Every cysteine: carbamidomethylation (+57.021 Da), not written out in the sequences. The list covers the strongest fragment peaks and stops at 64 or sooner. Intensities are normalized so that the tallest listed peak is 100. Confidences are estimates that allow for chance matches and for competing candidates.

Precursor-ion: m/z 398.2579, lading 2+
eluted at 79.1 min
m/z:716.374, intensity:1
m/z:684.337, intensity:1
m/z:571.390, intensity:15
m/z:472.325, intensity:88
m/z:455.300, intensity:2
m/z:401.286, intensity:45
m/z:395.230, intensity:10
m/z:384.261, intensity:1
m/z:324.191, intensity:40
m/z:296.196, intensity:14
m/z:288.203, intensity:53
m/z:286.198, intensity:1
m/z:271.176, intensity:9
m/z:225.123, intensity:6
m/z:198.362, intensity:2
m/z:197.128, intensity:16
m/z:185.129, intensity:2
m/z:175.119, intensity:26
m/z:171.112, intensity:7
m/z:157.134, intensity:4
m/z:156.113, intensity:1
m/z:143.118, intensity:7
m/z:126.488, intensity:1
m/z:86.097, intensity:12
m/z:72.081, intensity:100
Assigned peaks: 175.119 y1, 288.203 y2, 401.286 y3, 472.325 y4, 571.390 y5, 286.198 y5(2+), 225.123 b2, 324.191 b3, 395.230 b4, 271.176 y2-NH3, 384.261 y3-NH3, 455.300 y4-NH3, 197.128 a2, 296.196 a3, 143.118 internal-VA-CO, 157.134 internal-AL-CO, 171.112 internal-VA, 185.129 internal-AL, 72.081 imm. V, 86.097 imm. L/I
Candidate: [-17.0265]-QLVALLR, likely; [-17.0265]-QLVAILR, long shot
Observed mass: 794.501 Da

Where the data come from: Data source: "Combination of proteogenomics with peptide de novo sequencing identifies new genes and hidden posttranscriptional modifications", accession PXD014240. Sample organism: Sordaria macrospora. Experimental condition: strain: R19027 (wild type); genotype: wild type; genome: PRJNA391581; material: mycelium; time: 7 days; medium: BMM liquid medium; method: trypsin digestion, pH 8. The digestion used trypsin.